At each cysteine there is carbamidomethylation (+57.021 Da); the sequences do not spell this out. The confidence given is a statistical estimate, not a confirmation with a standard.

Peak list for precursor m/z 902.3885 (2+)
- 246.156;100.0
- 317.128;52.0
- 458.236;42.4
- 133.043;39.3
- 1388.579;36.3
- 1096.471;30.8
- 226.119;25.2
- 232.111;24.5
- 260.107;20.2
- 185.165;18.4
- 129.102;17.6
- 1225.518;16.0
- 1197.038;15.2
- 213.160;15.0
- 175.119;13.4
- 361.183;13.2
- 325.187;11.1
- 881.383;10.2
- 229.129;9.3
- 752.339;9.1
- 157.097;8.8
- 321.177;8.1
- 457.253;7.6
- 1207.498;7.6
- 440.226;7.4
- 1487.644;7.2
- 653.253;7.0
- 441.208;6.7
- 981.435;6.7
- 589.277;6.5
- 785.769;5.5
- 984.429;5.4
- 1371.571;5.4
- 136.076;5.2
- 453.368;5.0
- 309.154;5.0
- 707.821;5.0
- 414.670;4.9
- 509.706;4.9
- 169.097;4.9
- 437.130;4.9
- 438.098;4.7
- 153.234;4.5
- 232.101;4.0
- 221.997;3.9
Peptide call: GVCVYENTEYMPN[+0.9840]AR
Conf.: near certain, 99%
Molecular formula: C76H114N20O27S2; Calculated monoisotopic mass: 1802.7604 Da; Precursor mass error: +1.2 ppm; Matched intensity: 73%; Cleavages seen: 12 of 14; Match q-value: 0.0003; Source protein: Uncharacterized protein (A0A671UBK6); Taxon: Sparus aurata
Matched peaks: a2 = 129.102 | imm(C(cam)) = 133.043 | imm(Y) = 136.076 | b2 = 157.097 | y1 = 175.119 | y2-NH3 = 229.129 | VC-CO internal = 232.111 | y2 = 246.156 | VC internal = 260.107 | b3 = 317.128 | y3 = 361.183 | y4-H2O = 440.226 | y4-NH3 = 441.208 | y4 = 458.236 | y5 = 589.277 | y6 = 752.339 | y7 = 881.383 | y9 = 1096.471 | y10-H2O = 1207.498 | y10 = 1225.518 | y11 = 1388.579 | y12 = 1487.644

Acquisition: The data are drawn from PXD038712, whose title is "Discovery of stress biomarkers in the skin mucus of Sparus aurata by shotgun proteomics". The sample under study is from Sparus aurata. Recorded for this sample: material: skin mucus; treatment: hypoxia. The protease used was trypsin. Instrument used: Q Exactive.